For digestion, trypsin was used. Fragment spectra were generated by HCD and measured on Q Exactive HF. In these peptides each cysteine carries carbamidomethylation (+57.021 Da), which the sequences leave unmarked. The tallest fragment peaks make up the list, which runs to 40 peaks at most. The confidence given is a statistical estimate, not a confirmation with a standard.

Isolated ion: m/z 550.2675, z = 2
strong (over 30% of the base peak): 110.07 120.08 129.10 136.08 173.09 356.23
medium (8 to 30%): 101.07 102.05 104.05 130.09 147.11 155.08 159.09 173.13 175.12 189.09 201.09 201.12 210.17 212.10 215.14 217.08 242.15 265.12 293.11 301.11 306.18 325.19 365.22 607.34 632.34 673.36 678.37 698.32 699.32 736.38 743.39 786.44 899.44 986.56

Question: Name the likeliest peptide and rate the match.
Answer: {"AEYEELFAK": 0.99}

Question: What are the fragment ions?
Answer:
E immonium: 102.05
F immonium: 120.08
y1-H2O: 129.10
y1-NH3: 130.09
Y immonium: 136.08
y1: 147.11
a2: 173.09
b2: 201.09
y2-NH3: 201.12
y3: 365.22
y5: 607.34
y6: 736.38
y7: 899.44

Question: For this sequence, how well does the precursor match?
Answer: The calculated m/z is 550.2689, so the error is -2.6 ppm.

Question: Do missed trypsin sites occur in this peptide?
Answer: No site was missed.

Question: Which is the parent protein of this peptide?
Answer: RNA guanine-N7 methyltransferase activating subunit-like (LOC116288187, A0A6P8HE04, Actinia tenebrosa), residues 11 to 19.